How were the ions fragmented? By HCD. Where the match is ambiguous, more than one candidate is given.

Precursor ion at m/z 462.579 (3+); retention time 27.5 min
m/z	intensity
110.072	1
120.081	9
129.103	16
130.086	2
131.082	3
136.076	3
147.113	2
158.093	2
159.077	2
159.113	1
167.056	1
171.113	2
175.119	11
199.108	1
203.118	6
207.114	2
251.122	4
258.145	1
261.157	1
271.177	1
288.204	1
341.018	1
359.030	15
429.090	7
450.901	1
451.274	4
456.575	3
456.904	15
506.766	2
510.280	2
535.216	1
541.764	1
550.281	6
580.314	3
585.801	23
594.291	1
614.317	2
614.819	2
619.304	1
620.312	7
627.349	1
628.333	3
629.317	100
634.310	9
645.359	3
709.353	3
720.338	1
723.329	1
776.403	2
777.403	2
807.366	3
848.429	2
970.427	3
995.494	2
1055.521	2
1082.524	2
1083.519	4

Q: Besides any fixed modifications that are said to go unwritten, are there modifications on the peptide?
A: None.

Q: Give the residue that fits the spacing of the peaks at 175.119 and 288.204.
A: Peak-to-peak difference 113.085; matches leucine or isoleucine (L/I), residue mass 113.084.

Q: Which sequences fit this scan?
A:
1. KSASFREEYIR (confidence 99%)

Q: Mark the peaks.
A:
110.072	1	none
120.081	9	imm(F)
129.103	16	none
130.086	2	none
131.082	3	int SA-CO
136.076	3	imm(Y)
147.113	2	none
158.093	2	y1-NH3
159.077	2	int SA
159.113	1	none
167.056	1	none
171.113	2	none
175.119	11	y1
199.108	1	b2-NH3
203.118	6	none
207.114	2	none
251.122	4	none
258.145	1	none
261.157	1	none
271.177	1	y2-NH3
288.204	1	y2
341.018	1	none
359.030	15	none
429.090	7	none
450.901	1	none
451.274	4	none
456.575	3	precursor-H2O+++
456.904	15	precursor-NH3+++
506.766	2	y7++
510.280	2	none
535.216	1	none
541.764	1	y8-NH3++
550.281	6	y8++
580.314	3	y4
585.801	23	y9++
594.291	1	none
614.317	2	none
614.819	2	none
619.304	1	none
620.312	7	y10-H2O++
627.349	1	none
628.333	3	none
629.317	100	y10++
634.310	9	none
645.359	3	none
709.353	3	y5
720.338	1	none
723.329	1	none
776.403	2	none
777.403	2	none
807.366	3	none
848.429	2	y6-NH3
970.427	3	none
995.494	2	y7-NH3
1055.521	2	none
1082.524	2	y8-NH3
1083.519	4	none

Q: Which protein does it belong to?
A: Plasminogen activator inhibitor 2 (SERPINB2, P05120), residues 133 to 143.